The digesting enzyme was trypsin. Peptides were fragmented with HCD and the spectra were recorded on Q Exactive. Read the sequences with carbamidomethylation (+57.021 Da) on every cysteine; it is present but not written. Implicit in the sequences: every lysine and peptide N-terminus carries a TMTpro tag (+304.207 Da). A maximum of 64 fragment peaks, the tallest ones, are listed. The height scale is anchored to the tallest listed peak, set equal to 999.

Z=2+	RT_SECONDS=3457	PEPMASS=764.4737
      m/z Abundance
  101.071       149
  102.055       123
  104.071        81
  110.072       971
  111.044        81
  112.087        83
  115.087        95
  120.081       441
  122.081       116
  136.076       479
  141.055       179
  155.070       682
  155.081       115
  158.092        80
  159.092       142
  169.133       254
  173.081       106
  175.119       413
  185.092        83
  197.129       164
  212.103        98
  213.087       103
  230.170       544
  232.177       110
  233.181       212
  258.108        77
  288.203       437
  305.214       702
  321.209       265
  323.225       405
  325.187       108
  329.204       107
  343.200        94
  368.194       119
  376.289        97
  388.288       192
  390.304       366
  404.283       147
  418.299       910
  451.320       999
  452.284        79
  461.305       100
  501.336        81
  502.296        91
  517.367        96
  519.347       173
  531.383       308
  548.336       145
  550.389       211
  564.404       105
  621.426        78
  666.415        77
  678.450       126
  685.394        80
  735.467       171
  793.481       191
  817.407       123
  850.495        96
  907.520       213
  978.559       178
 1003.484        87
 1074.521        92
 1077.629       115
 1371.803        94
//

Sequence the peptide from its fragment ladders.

The neutral mass is 1526.933 Da for the 2+ precursor at m/z 764.4737.

y fragments, read from the C-terminus, starting with one water and one proton (19.018):
y1 451.320: +432.302 = K(+304.21)
y2 550.389: +99.069 = V
y3 621.426: +71.037 = A
y4 735.467: +114.041 = N
y5 850.495: +115.028 = tentatively D
From the last y ion to the intact peptide (MH+): 677.45 = unidentified residues

b series read N-terminus first; origin at a proton (1.007):
b1 418.299: +417.292 = L/I with the terminal +304.21
b2 531.383: +113.084 = L/I
b3 678.450: +147.067 = F
b4 793.481: +115.031 = tentatively D
b5 907.520: +114.039 = N
b6 978.559: +71.039 = A
b7 1077.629: +99.070 = V
Delta (MH+ - H2O - last b): 432.30 = K(+304.21)

Together the steps give LLF(115.031 Da)NAVK, with each open stretch written as its mass. Read L as L or I.

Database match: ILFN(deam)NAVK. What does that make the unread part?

115.031: N(deam), 115.027 by calculation
Peptide mass: 1526.932 Da (calculated).

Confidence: 0.99
Annotated peaks:
451.320 → y1
550.389 → y2
621.426 → y3
735.467 → y4
850.495 → y5
418.299 → b1
531.383 → b2
678.450 → b3
793.481 → b4
907.520 → b5
978.559 → b6
1077.629 → b7
390.304 → a1
120.081 → imm(F)
305.214 → cleaved tag